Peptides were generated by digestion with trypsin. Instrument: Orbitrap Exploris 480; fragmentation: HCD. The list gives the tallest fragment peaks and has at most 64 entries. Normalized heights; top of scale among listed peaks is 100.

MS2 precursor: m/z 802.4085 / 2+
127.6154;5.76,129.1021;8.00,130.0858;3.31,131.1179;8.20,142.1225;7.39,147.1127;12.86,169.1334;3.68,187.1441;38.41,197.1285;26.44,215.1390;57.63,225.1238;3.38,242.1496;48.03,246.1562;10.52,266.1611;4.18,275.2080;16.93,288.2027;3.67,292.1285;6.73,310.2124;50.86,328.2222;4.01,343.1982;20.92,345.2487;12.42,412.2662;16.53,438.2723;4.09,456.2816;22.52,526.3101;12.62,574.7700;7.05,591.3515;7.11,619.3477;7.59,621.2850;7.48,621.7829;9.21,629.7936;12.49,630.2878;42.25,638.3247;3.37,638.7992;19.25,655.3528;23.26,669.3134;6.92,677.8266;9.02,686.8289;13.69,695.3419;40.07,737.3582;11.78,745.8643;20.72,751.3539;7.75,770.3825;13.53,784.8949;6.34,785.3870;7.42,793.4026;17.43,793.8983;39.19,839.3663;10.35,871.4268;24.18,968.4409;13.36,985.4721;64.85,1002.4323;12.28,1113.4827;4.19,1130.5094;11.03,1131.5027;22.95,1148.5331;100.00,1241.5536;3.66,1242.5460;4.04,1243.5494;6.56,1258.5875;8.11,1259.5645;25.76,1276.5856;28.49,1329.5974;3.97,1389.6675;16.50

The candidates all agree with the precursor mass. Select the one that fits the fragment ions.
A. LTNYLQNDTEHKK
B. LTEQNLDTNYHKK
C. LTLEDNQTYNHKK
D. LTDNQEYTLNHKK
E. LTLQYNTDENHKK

E

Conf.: high
Explained peaks:
147.1127 y1
275.2080 y2
412.2662 y3
526.3101 y4
655.3528 y5
770.3825 y6
871.4268 y7
985.4721 y8
1148.5331 y9
574.7700 y9++
1276.5856 y10
638.7992 y10++
1389.6675 y11
695.3419 y11++
745.8643 y12++
215.1390 b2
328.2222 b3
456.2816 b4
619.3477 b5
1329.5974 b11
129.1021 y1-H2O
130.0858 y1-NH3
638.3247 y5-NH3
968.4409 y8-NH3
1131.5027 y9-NH3
1258.5875 y10-H2O
1259.5645 y10-NH3
629.7936 y10-H2O++
630.2878 y10-NH3++
686.8289 y11-NH3++
737.3582 y12-NH3++
197.1285 b2-H2O
310.2124 b3-H2O
438.2723 b4-H2O
187.1441 a2
591.3515 a5
793.4026 precursor-H2O++
793.8983 precursor-NH3++
242.1496 int LQ
266.1611 int HK
292.1285 int QY
343.1982 int TLQ